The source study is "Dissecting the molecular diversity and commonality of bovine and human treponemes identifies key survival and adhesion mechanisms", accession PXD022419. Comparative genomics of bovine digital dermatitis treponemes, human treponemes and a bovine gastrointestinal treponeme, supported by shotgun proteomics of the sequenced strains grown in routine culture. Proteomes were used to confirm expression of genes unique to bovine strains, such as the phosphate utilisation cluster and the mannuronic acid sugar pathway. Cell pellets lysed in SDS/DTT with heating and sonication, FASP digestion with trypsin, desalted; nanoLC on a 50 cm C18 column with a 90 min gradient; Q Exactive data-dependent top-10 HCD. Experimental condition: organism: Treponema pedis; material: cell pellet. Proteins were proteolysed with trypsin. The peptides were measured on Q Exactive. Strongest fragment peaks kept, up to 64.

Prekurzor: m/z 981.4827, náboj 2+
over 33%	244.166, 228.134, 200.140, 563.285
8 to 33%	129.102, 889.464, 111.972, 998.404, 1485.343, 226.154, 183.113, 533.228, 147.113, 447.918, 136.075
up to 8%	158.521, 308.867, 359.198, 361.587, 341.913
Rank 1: NLGSASGGNDTVLNVGFDPK
Estimated confidence: 90%
Not ruled out: -
Modified residues: none | Chemical formula: C83H132N24O31 | Precursor mass error: +0.9 ppm | Share of listed intensity explained: 77% | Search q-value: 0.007 | Observed mass: 1960.951 Da
Fragment assignments: 129.10 y1-H2O, 147.11 y1, 200.14 a2, 226.15 y2-H2O, 228.13 b2, 244.17 y2, 359.20 y3, 563.29 y5, 889.46 y8